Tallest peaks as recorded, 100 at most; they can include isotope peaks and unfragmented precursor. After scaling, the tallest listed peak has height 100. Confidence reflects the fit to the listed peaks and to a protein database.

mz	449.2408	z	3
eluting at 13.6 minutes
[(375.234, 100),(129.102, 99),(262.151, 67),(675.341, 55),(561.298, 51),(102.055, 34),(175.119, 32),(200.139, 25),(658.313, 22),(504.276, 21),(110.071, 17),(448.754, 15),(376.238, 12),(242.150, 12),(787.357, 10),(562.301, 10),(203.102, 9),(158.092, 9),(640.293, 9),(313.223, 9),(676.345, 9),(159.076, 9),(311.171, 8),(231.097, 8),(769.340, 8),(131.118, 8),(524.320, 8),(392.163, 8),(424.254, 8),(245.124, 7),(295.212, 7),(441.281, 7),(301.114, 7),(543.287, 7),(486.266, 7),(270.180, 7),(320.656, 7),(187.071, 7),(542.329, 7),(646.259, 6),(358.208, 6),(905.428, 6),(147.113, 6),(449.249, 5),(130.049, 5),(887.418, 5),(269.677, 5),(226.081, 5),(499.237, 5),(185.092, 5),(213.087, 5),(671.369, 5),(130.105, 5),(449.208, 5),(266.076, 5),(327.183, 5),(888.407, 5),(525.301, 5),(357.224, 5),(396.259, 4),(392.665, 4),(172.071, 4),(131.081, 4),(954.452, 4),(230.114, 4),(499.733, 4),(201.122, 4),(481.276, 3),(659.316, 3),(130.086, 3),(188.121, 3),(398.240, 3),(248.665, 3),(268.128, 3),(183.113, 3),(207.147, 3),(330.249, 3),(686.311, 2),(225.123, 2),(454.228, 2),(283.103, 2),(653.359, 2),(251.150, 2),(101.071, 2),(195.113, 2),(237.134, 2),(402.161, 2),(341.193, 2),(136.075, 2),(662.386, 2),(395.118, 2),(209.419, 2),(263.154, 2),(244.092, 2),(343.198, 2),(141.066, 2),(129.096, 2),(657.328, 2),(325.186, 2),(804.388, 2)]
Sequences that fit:
  AKLQTENGELSR - 0.95
Formula: C55H96N18O21 | Calculated mass: 1344.6997 Da | Bonds covered: 10 of 11 | Taxon: Homo sapiens | Neutral mass: 1344.701 Da
Ion assignments: 101.071 -> Imm-Q, 102.055 -> Imm-E, 158.092 -> y1-NH3, 159.076 -> internal GE-CO, 172.071 -> internal NG, 175.119 -> y1, 183.113 -> b2-NH3, 187.071 -> internal GE, 188.121 -> y3++, 200.139 -> b2, 201.122 -> internal LS, 203.102 -> internal TE-CO, 213.087 -> internal TE-H2O, 226.081 -> internal EN-H2O, 230.114 -> internal QT, 231.097 -> internal TE, 242.150 -> internal LQ, 244.092 -> internal EN, 245.124 -> y2-NH3, 262.151 -> y2, 263.154 -> y2 isotope, 283.103 -> internal ENG-H2O, 295.212 -> b3-H2O, 301.114 -> internal ENG, 313.223 -> b3, 325.186 -> internal LQT-H2O, 327.183 -> b6-H2O++, 343.198 -> internal LQT, 357.224 -> y3-H2O, 358.208 -> y3-NH3, 375.234 -> y3, 376.238 -> y3 isotope, 402.161 -> internal TENG, 424.254 -> b4-NH3, 441.281 -> b4, 486.266 -> y4-H2O, 504.276 -> y4, 524.320 -> b5-H2O, 525.301 -> b5-NH3, 542.329 -> b5, 543.287 -> y5-H2O, 561.298 -> y5, 562.301 -> y5 isotope, 653.359 -> b6-H2O, 657.328 -> y6-H2O, 658.313 -> y6-NH3, 659.316 -> y6-NH3 isotope, 671.369 -> b6, 675.341 -> y6, 676.345 -> y6 isotope, 787.357 -> y7-NH3, 804.388 -> y7, 887.418 -> y8-H2O, 888.407 -> y8-NH3, 905.428 -> y8, 954.452 -> b9-NH3

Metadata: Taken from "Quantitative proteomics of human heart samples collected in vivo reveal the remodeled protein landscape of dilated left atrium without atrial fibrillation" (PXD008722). The sample was obtained from Homo sapiens. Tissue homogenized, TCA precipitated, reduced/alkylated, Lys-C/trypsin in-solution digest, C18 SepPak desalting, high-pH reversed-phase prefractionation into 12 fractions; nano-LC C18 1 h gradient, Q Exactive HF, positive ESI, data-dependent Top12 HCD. Sample details: material: right atrium biopsy; clinical group: mitral valve regurgitation; fraction: 4. The proteins were cleaved with trypsin. Ion dissociation was performed by HCD.